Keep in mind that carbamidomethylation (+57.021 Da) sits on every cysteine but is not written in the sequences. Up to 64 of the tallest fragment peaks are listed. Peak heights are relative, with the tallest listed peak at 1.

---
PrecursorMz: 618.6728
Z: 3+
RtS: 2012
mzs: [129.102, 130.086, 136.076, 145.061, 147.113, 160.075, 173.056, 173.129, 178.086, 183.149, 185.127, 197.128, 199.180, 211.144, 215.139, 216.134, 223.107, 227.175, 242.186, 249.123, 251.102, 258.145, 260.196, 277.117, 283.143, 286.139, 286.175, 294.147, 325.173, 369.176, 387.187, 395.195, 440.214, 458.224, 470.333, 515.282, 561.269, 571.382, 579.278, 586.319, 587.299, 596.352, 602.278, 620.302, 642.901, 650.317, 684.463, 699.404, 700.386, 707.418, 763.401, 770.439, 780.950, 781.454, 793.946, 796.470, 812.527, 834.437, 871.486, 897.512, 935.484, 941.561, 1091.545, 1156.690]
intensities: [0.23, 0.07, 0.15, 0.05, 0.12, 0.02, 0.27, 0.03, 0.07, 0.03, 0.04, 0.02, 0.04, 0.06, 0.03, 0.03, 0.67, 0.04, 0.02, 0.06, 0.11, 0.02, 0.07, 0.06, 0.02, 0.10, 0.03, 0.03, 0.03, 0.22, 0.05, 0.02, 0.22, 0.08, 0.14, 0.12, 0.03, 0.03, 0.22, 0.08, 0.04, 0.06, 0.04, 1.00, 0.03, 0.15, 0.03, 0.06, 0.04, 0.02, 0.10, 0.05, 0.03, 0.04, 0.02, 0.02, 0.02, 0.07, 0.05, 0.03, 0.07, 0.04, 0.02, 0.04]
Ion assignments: 147.113 y1 +K, 260.196 y2 +I, 470.333 y4 +PL, 571.382 y5 +T, 684.463 y6 +L, 812.527 y7 +Q, 941.561 y8 +E, 1156.690 y10 +SK, 642.901 y11^2 +K, 707.418 y12^2 +E, 780.950 y13^2 +F, 129.102 y1-H2O, 130.086 y1-NH3, 242.186 y2-H2O, 136.076 imm Y, 781.454 y13^2 iso1
Match: (+43.01)-SYFEKSKEQLTPLIK (prob. 0.90)
Modified residues: carbamylation on the N-terminus; Elemental formula: C85H136N20O26; Monoisotopic mass: 1852.9935 Da; Bond coverage: 11 of 14; Protein: Apolipoprotein A-II (APOA2, P02652); Protein's organism: Homo sapiens; Order not fixed by the main ion series: S1-Y2, S6-K7, P12-L13

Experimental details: Derived from Homo sapiens. Proteolysis: trypsin. Fragmentation | HCD.